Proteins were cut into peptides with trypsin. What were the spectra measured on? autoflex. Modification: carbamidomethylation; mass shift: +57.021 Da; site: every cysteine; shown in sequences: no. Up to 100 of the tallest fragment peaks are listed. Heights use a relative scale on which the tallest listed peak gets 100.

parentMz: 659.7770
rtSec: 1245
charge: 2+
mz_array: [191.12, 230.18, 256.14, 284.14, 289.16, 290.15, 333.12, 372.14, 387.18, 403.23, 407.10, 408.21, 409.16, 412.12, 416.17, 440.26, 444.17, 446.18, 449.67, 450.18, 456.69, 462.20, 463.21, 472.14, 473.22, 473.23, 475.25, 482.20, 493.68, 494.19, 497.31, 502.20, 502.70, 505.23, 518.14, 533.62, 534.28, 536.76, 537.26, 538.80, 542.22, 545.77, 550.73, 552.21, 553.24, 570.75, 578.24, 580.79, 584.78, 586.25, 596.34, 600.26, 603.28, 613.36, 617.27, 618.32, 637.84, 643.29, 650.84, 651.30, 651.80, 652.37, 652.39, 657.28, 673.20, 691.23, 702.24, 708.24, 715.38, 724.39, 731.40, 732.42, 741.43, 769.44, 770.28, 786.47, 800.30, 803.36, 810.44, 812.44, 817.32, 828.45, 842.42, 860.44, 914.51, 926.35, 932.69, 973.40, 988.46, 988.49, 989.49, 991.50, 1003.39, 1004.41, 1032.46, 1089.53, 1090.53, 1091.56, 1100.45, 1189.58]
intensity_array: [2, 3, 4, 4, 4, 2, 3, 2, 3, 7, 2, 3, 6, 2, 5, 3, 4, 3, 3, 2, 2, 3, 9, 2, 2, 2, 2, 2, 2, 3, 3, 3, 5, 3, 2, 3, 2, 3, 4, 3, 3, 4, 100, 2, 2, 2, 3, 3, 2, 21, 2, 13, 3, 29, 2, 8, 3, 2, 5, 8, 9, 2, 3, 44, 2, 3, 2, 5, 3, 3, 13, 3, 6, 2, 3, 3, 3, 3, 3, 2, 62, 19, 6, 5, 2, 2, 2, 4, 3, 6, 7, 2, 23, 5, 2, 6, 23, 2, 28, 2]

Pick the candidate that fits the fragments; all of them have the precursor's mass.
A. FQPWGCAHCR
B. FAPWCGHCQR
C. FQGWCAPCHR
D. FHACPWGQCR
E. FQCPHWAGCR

Selected: B, FAPWCGHCQR. Matched fragment ions of the b and y series: 1 for A, 10 for B, 1 for C, 4 for D and 2 for E.

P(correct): 99%
Interpreted peaks: 191.12 (a2), 256.14 (internal PW-CO), 284.14 (internal PW), 409.16 (y6 2+), 444.17 (internal PWC), 446.18 (y3-NH3), 463.21 (y3), 493.68 (y7-NH3 2+), 494.19 (y7-NH3 2+ 13C), 502.20 (y7 2+), 542.22 (y8-NH3 2+), 550.73 (y8 2+), 586.25 (y9 2+), 600.26 (y4), 657.28 (y5), 800.30 (y6-NH3), 817.32 (y6), 1003.39 (y7), 1100.45 (y8)